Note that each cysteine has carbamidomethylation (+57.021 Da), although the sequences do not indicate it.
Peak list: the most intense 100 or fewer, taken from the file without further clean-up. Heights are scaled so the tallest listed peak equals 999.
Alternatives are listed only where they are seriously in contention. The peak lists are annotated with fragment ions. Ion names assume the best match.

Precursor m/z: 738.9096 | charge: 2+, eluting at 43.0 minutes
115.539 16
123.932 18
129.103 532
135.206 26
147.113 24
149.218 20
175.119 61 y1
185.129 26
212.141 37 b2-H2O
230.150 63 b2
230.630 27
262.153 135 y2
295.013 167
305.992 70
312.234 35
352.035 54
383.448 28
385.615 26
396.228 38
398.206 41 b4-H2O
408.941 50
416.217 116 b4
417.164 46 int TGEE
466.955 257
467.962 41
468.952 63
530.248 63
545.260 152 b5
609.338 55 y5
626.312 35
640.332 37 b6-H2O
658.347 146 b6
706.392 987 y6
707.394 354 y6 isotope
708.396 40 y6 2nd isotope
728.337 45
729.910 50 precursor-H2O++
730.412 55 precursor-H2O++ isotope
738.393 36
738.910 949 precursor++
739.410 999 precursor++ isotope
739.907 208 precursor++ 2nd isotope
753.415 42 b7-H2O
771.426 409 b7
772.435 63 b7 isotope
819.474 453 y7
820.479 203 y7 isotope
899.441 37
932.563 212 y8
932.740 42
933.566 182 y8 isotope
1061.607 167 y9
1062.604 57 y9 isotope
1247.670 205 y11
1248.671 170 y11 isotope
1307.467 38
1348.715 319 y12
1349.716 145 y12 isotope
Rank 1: KTGEEILPAYLSR
Conf.: 99%
Modified residues: none; Matched intensity: 80%; Bonds covered: 9 of 12; From protein: Ral GTPase-activating protein subunit beta (RALGAPB, Q86X10); Position in protein: 528-540; Organism: Homo sapiens; Order not shown by the fragments: G3-E4, A9-L11

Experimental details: The sample was sourced from Homo sapiens. The proteins had been digested by trypsin. The technique used to fragment the peptides was HCD.